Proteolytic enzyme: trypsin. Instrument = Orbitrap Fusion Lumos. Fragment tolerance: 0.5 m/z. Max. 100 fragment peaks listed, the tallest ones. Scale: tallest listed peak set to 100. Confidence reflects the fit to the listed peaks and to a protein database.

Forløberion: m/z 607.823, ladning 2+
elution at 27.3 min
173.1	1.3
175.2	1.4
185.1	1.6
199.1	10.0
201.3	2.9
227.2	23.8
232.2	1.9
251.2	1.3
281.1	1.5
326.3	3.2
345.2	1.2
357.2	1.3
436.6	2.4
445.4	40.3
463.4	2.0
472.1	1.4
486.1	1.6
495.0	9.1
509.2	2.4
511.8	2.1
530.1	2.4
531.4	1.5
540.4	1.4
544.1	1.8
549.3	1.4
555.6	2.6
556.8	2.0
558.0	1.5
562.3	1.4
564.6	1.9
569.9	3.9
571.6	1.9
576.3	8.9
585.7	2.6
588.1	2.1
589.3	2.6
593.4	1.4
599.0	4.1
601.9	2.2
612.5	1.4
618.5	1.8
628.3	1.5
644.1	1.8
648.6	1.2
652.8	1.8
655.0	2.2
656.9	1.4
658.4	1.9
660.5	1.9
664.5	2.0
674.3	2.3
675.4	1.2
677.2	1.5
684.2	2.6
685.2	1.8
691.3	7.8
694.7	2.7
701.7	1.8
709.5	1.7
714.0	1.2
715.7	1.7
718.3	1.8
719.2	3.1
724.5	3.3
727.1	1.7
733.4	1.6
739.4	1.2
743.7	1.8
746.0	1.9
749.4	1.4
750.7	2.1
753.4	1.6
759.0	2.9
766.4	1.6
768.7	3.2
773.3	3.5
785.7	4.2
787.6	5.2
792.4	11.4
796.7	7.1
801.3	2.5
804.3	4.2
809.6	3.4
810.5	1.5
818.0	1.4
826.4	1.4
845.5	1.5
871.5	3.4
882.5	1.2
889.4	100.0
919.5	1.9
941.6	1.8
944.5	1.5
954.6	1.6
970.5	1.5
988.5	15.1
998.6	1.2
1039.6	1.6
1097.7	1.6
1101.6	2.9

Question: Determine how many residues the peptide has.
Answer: Length: 12 residues.

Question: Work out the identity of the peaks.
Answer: y6 (576.3); y7 +D (691.3); y8 +T (792.4); y9 +P (889.4); y9^2+ (445.4); y10 +V (988.5); y10^2+ (495.0); y11 +L (1101.6); b2 +IL (227.2); b3 +V (326.3); y7-NH3 (674.3); y9-H2O (871.5); a2 (199.1); parent-H2O^2+ (599.0); y7-NH3 isotope (675.4)

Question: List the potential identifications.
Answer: ILVPTDGSAEGR (firm)

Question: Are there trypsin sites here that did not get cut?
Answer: None present.

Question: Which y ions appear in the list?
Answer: y6, y7, y8, y9, y10 and y11.

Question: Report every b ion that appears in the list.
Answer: b2 and b3.

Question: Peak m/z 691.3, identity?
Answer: The peak at m/z 691.3 belongs to y7, i.e. the last 7 residues (DGSAEGR), charge 1+.